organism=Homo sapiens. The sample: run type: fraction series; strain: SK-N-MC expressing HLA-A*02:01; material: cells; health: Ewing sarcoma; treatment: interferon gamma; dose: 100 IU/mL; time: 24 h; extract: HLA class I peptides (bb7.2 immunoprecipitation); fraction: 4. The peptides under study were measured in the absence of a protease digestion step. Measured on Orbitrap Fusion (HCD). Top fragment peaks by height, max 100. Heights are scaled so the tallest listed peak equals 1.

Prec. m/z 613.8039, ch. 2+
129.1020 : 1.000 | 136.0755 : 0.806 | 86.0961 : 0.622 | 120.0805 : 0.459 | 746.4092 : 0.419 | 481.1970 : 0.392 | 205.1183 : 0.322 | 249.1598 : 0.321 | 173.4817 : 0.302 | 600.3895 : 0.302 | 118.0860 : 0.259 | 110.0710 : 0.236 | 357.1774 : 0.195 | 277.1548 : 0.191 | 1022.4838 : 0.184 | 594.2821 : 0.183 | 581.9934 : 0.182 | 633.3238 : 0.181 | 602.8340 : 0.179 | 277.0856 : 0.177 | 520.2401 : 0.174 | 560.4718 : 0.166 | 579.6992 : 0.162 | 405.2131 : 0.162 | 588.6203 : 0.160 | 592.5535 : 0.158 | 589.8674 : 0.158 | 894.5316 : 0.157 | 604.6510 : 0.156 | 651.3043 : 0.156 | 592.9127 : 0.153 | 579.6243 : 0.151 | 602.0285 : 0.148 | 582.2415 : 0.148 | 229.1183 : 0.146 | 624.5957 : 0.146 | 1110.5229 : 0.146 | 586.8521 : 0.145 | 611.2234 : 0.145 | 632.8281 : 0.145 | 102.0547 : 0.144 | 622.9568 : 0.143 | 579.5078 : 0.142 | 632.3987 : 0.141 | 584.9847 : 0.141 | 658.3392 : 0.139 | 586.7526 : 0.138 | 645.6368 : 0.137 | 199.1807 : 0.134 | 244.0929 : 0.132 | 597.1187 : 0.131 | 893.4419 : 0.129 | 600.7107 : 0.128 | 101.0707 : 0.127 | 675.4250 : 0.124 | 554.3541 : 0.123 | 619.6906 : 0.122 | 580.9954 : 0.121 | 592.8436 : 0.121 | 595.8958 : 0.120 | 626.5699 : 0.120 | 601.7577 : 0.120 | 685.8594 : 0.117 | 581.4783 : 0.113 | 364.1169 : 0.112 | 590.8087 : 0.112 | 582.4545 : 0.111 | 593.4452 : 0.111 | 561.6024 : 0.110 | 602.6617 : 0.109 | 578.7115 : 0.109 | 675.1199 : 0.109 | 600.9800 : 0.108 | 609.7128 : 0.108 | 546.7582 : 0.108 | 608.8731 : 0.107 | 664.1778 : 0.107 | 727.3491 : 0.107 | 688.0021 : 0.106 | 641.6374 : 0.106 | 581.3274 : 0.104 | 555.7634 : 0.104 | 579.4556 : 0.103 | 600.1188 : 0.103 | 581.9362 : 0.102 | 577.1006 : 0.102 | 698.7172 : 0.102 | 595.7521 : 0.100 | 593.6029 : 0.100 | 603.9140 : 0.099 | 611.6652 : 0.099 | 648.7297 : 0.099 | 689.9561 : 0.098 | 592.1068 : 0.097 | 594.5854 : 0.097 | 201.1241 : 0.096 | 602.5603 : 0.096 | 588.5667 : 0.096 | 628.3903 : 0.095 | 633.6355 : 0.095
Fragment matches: 118.0860 -> y1+ +V, 205.1183 -> y2+ +S, 481.1970 -> y4+ +M[Oxidation]E, 594.2821 -> y5+ +L, 277.1548 -> b2+ +YL, 405.2131 -> b3+ +Q, 520.2401 -> b4+ +D, 633.3238 -> b5+ +L, 746.4092 -> b6+ +L, 893.4419 -> b7+ +M[Oxidation], 1022.4838 -> b8+ +E, 249.1598 -> a2+, 357.1774 -> internal LQD, 364.1169 -> internal M[Oxidation]ES, 86.0961 -> immonium L/I, 101.0707 -> immonium Q, 102.0547 -> immonium E, 136.0755 -> immonium Y
Top hit: YLQDLLM[Oxidation]ESV
Confidence: near certain
Elemental formula: C54H87N11O19S
Cleavages seen: 8 of 9
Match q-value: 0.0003
Organism: Homo sapiens
Residues the ladder does not order: Y1-L2